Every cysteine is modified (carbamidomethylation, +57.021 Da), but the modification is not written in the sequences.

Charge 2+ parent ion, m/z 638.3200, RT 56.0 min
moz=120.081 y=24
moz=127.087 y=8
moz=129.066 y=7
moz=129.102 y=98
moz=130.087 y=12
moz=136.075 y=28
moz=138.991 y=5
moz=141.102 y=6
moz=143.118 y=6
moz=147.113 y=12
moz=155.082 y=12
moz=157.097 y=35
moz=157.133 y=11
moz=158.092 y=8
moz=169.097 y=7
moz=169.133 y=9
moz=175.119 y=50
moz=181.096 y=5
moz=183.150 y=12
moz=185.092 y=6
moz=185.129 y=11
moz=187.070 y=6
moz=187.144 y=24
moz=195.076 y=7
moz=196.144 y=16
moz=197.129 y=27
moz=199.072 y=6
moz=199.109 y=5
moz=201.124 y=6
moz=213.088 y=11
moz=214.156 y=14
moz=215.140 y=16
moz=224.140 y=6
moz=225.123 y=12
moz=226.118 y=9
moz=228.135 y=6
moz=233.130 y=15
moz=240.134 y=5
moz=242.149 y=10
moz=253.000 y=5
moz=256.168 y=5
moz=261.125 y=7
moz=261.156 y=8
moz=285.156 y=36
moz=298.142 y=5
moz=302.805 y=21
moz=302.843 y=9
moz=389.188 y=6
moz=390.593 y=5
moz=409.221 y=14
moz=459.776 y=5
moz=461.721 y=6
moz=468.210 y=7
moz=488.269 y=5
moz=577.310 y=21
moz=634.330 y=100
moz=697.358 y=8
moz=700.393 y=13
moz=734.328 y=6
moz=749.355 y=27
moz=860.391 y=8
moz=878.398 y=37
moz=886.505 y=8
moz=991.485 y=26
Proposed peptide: GVQLEDGPASFR (99%)
Modifications: none | Molecular formula: C55H86N16O19 | Precursor mass error: -0.1 ppm | Share of listed intensity explained: 57% | Bonds covered: 8 of 11 | Taxon: Proteus mirabilis | Precursor neutral mass: 1274.625 Da | Residues whose order the peaks leave open: G1-V2, P8-A9, S10-F11
Fragment ions: F immonium at 120.08; int. GP-CO at 127.09; a2+ at 129.10; int. PA-CO at 141.10; int. GP at 155.08; b2+ at 157.10; y1-NH3+ at 158.09; int. PA at 169.10; y1+ at 175.12; int. QL-CO at 214.16; int. GPA at 226.12; int. VQ at 228.14; int. QL at 242.15; b3+ at 285.16; y3+ at 409.22; y5+ at 577.31; y6+ at 634.33; y7+ at 749.36; y8-H2O+ at 860.39; y8+ at 878.40; y9+ at 991.49

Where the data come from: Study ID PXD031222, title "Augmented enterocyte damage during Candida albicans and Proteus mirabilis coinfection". The study covers Candida albicans and Proteus mirabilis HI4320. Experimental condition: strain: HI4320; medium: KBM cell culture medium; treatment: none (unconditioned medium); time: 5 h. Cleaved with trypsin. Data acquired on Q Exactive HF.